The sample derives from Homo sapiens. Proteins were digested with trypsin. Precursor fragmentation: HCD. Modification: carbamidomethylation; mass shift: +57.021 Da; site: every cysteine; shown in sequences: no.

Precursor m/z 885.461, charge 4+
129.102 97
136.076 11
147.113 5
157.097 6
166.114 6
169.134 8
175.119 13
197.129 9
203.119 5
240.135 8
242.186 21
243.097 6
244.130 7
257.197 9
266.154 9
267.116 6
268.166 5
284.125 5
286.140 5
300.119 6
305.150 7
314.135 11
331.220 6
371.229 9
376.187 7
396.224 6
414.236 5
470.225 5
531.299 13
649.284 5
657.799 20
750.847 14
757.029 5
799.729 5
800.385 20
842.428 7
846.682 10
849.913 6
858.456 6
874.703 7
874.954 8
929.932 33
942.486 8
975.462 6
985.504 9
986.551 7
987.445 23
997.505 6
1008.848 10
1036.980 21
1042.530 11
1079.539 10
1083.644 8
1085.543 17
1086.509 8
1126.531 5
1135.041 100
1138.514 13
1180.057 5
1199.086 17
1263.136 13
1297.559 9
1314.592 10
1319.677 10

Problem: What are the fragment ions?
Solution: 175.119 is y1 | 331.220 is y2 | 166.114 is y2(2+) | 531.299 is y4 | 266.154 is y4(2+) | 1314.592 is y10 | 657.799 is y10(2+) | 750.847 is y12(2+) | 800.385 is y13(2+) | 849.913 is y14(2+) | 929.932 is y15(2+) | 987.445 is y16(2+) | 1036.980 is y17(2+) | 1086.509 is y18(2+) | 1135.041 is y19(2+) | 757.029 is y19(3+) | 1199.086 is y20(2+) | 799.729 is y20(3+) | 1263.136 is y21(2+) | 842.428 is y21(3+) | 1319.677 is y22(2+) | 1008.848 is y26(3+) | 1042.530 is y27(3+) | 1085.543 is y28(3+) | 157.097 is b1 | 414.236 is b3 | 1297.559 is y10-17 | 649.284 is y10-17(2+) | 1126.531 is y19-17(2+) | 268.166 is b2-17 | 396.224 is b3-18 | 129.102 is a1 | 257.197 is a2 | 169.134 is internal PV-28 | 197.129 is internal PV | 242.186 is internal LK | 136.076 is immonium Y

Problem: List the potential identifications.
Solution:
1. (carb)-LKETAESVLKKPVVDCVVSVPCFYTDAERR (confidence 99%)

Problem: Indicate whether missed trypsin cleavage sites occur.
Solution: No cut occurred after K2, K10 and R29, so the count is 3.

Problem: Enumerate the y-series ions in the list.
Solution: y1, y2, y4, y10, y12, y13, y14, y15, y16, y17, y18, y19, y20, y21, y22, y26, y27 and y28.